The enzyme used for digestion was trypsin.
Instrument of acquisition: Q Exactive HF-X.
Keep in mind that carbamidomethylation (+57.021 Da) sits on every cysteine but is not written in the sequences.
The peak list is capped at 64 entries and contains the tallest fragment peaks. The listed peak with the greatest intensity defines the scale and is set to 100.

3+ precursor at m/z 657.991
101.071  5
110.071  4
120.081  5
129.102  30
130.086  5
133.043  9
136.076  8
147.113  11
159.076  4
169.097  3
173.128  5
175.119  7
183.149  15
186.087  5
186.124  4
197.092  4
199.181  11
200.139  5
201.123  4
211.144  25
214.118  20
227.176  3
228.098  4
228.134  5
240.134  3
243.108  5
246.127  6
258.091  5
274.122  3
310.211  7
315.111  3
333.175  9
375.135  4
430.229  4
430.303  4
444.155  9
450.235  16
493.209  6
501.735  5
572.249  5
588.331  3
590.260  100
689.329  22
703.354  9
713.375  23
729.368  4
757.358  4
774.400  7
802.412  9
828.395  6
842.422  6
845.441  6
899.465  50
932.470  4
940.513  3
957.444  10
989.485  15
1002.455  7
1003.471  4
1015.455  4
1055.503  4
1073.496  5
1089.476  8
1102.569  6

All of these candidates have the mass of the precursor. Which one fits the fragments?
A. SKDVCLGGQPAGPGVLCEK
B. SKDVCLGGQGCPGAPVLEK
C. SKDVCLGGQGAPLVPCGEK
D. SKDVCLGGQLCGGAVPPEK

Option C: SKDVCLGGQGAPLVPCGEK. Count the b and y ions that match: 5 for A, 6 for B, 13 for C and 4 for D.

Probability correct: 0.99
Ion assignments: imm. Q 101.071, y1-18 129.102, y1-17 130.086, imm. C(cam) 133.043, y1 147.113, AP internal 169.097, PL-28 internal 183.149, GQ internal 186.087, PL internal 211.144, LGG internal 228.134, GGQ internal 243.108, CL-28 internal 246.127, PC internal 258.091, CL internal 274.122, PLV internal 310.211, PCG internal 315.111, y3 333.175, DVC internal 375.135, b4 430.229, PCGE internal 444.155, y8^2+ 450.235, y4 493.209, b10^2+ 501.735, b5-18 572.249, b5 590.260, y6 689.329, b6 703.354, y7 802.412, y8 899.465, b10 1002.455, b11-18 1055.503, b11 1073.496